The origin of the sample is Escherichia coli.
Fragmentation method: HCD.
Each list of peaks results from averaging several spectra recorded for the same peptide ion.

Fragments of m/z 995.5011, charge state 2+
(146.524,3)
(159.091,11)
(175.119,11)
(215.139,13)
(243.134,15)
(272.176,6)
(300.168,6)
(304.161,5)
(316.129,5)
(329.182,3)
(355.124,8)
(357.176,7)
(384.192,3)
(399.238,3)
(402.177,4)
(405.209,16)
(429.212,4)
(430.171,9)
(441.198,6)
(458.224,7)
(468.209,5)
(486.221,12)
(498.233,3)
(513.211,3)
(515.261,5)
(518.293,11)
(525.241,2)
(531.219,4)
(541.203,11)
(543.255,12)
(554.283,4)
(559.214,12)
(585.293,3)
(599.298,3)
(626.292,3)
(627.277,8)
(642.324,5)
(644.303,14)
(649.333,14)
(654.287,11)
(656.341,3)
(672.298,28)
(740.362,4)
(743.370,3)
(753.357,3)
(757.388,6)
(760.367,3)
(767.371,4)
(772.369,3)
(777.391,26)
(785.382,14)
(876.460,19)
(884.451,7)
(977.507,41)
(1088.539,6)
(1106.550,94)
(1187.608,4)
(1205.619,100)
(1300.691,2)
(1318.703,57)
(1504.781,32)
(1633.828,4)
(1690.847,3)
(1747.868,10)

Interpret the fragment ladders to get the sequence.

Neutral precursor mass: 1988.988 Da, from m/z 995.5011 at charge 2+.

The y-ion series, read from the C-terminus, with a start of 19.018 (water plus a proton):
y1 175.119: +156.101 = R
y2 304.161: +129.042 = E
y3 405.209: +101.048 = T
y4 518.293: +113.084 = L/I
y5 649.333: +131.040 = M
y6 777.391: +128.058 = Q
y7 876.460: +99.069 = V
y8 977.507: +101.047 = T
y9 1106.550: +129.043 = E
y10 1205.619: +99.069 = V
y11 1318.703: +113.084 = L/I
y12 1504.781: +186.078 = W
y13 1633.828: +129.047 = E
y14 1690.847: +57.019 = G
y15 1747.868: +57.021 = G
Step from the final y ion to the whole peptide (MH+): 242.13 = maybe E + L/I, or K + N; order not shown

b ions: N-terminus first, starting mass one proton (1.007):
b2 243.134: +242.127 = maybe E + L/I, or K + N; order not shown
b 357.176: +114.042 = a gap consistent with N, or G + G
b 486.221: +129.045 = E
b 672.298: +186.077 = W
b 785.382: +113.084 = L/I
b 884.451: +99.069 = V

The steps fix [242.127 Da]GGEWLVETVQMLTER, where a mass stands for residues that they leave open. Read L as L or I.

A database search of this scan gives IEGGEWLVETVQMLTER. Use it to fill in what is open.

242.127 Da is IE, whose residues add up to 242.127.
Its calculated mass is 1988.988 Da, and the precursor gives 1988.988.

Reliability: 0.99
Fragment ions: {"159.09": "immonium W", "175.12": "y1", "215.14": "a2", "243.13": "b2", "272.18": "int WL-CO", "300.17": "int WL", "304.16": "y2", "316.13": "int EW", "329.18": "a4", "357.18": "b4", "399.24": "int WLV", "405.21": "y3", "429.21": "int EWL", "430.17": "int GGEW", "458.22": "a5", "468.21": "b5-H2O", "486.22": "b5", "518.29": "y4", "644.30": "a6", "649.33": "y5", "654.29": "b6-H2O", "672.30": "b6", "757.39": "a7", "760.37": "y6-NH3", "767.37": "b7-H2O", "777.39": "y6", "785.38": "b7", "876.46": "y7", "884.45": "b8", "977.51": "y8", "1088.54": "y9-H2O", "1106.55": "y9", "1187.61": "y10-H2O", "1205.62": "y10", "1300.69": "y11-H2O", "1318.70": "y11", "1504.78": "y12", "1633.83": "y13", "1690.85": "y14", "1747.87": "y15"}